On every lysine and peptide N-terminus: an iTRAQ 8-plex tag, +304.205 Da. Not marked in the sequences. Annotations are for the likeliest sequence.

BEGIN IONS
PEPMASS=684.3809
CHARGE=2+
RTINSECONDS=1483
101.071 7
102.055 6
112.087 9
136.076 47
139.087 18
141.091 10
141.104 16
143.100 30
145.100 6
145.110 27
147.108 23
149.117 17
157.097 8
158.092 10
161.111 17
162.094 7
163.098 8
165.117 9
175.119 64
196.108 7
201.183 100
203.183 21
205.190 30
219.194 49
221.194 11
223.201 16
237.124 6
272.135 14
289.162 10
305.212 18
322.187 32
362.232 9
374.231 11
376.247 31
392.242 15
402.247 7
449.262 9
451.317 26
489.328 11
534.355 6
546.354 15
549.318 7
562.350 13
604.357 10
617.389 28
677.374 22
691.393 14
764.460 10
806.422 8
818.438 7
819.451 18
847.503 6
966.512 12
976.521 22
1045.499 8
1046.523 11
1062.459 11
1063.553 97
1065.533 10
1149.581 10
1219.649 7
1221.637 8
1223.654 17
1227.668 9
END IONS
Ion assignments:
175.12 y1
289.16 y2
402.25 y3
549.32 y4
677.37 y5
806.42 y6
976.52 y8
392.24 b1
449.26 b2
562.35 b3
691.39 b4
819.45 b5
966.51 b6
158.09 y1-NH3
272.14 y2-NH3
534.36 a3
101.07 imm Q
102.06 imm E
112.09 imm R-NH3
305.21 intact tag
First choice: SGLEQFINR
Confidence in the match: firm
PTMs: only the fixed ones; Molecular formula: C53[13C]7H98N17[15N]O18; Monoisotopic mass: 1366.7512 Da; Mass error: -2.9 ppm; Backbone bonds with an ion: 8 of 8; Source protein: Sorting nexin 12 (A0A3Q1EH70); Residues: 121-129; Taxon: Acanthochromis polyacanthus

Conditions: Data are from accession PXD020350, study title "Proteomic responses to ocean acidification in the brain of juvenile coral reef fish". Species sampled: Acanthochromis polyacanthus. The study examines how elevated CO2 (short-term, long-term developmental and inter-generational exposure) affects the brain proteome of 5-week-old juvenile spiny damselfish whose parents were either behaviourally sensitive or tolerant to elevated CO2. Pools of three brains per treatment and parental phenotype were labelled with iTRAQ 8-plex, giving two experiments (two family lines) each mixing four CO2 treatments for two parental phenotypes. Sample conditions: material: whole brain; time: juvenile, 5 weeks old; extract: protein, tryptic peptides, SCX fractionated; mixed channels: control and elevated CO2 (short-term, long-term, inter-generational) for sensitive and tolerant parental phenotypes. For digestion, trypsin was used. Instrument used: Q Exactive HF.